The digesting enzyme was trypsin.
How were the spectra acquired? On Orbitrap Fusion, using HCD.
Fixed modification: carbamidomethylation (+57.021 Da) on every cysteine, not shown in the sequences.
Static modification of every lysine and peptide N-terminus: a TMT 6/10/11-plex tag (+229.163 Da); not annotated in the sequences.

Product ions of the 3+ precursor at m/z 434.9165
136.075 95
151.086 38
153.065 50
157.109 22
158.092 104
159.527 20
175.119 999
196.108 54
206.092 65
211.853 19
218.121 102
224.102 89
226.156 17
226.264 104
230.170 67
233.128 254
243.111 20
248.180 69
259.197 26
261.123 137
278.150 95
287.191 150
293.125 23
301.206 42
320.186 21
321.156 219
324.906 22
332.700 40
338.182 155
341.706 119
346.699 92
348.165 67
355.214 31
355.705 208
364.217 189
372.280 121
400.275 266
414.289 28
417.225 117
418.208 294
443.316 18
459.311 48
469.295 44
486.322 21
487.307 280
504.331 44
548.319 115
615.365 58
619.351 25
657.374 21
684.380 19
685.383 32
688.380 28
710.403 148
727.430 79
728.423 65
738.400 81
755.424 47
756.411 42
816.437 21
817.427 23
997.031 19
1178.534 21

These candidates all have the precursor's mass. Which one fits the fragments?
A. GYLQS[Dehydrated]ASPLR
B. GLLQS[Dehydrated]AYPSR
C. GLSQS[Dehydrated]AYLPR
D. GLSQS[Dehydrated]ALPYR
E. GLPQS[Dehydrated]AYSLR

Answer: D
Series b and y, matched ions: 2 for A, 3 for B, 11 for C, 13 for D and 3 for E.

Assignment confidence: 90%
Interpreted peaks: [(136.08, "immonium Y"), (157.11, "y1-H2O"), (158.09, "y1-NH3"), (175.12, "y1"), (218.12, "y3(2+)"), (230.17, "whole tag"), (233.13, "internal PY-CO"), (259.20, "a1"), (261.12, "internal PY"), (287.19, "b1"), (321.16, "y2-NH3"), (338.18, "y2"), (372.28, "a2"), (400.28, "b2"), (417.23, "y3-H2O"), (418.21, "y3-NH3"), (459.31, "a3"), (469.30, "b3-H2O"), (487.31, "b3"), (548.32, "y4"), (615.37, "b4"), (619.35, "y5"), (684.38, "b5"), (688.38, "y6"), (727.43, "a6"), (738.40, "b6-NH3"), (755.42, "b6"), (816.44, "y7")]